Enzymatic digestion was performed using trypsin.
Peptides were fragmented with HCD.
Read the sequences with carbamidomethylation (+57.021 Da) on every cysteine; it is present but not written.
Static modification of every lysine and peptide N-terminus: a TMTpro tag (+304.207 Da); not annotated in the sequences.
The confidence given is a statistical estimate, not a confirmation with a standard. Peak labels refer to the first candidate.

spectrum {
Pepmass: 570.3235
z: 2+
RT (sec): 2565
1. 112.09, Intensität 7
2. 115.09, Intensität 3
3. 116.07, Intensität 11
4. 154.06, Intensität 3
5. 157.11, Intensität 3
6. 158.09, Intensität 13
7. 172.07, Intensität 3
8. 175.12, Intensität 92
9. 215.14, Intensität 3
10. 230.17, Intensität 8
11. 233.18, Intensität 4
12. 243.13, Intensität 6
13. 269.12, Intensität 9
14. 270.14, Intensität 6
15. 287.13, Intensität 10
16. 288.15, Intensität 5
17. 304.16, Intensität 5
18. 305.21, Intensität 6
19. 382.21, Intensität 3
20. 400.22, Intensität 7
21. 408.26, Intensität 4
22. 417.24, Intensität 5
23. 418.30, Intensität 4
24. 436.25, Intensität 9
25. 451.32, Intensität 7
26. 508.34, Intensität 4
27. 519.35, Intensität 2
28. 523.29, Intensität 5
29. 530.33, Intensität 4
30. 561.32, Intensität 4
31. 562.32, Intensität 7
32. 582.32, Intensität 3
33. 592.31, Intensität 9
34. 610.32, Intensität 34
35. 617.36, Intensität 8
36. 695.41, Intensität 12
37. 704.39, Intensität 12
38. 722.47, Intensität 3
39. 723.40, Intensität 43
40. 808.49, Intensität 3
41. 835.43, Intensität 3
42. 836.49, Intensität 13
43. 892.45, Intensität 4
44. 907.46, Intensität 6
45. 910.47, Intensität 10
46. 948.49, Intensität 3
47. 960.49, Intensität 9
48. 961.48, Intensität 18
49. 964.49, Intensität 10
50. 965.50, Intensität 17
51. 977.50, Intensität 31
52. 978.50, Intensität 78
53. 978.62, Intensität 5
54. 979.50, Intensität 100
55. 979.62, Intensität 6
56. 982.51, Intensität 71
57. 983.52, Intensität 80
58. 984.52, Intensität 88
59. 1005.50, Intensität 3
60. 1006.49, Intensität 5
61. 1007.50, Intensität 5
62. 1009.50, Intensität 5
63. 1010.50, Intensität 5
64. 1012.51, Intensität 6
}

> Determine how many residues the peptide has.
Number of residues: 7.

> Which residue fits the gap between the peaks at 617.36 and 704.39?
gap=87.03; residue=serine (S); residue mass=87.03

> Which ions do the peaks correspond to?
175.12 (y1 +R); 304.16 (y2 +E); 417.24 (y3 +L); 530.33 (y4 +L); 617.36 (y5 +S); 704.39 (y6 +S); 436.25 (b1 +M); 523.29 (b2 +S); 610.32 (b3 +S); 723.40 (b4 +L); 836.49 (b5 +L); 157.11 (y1-H2O); 158.09 (y1-NH3); 287.13 (y2-NH3); 400.22 (y3-NH3); 592.31 (b3-H2O); 408.26 (a1); 582.32 (a3); 695.41 (a4); 808.49 (a5); 561.32 (p-H2O 2+); 270.14 (internal SSL-H2O); 288.15 (internal SSL); 112.09 (Imm-R-NH3); 305.21 (tag ion)

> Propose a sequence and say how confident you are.
MSSLLER
P(correct): 0.99

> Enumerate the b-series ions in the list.
b1, b2, b3, b4 and b5.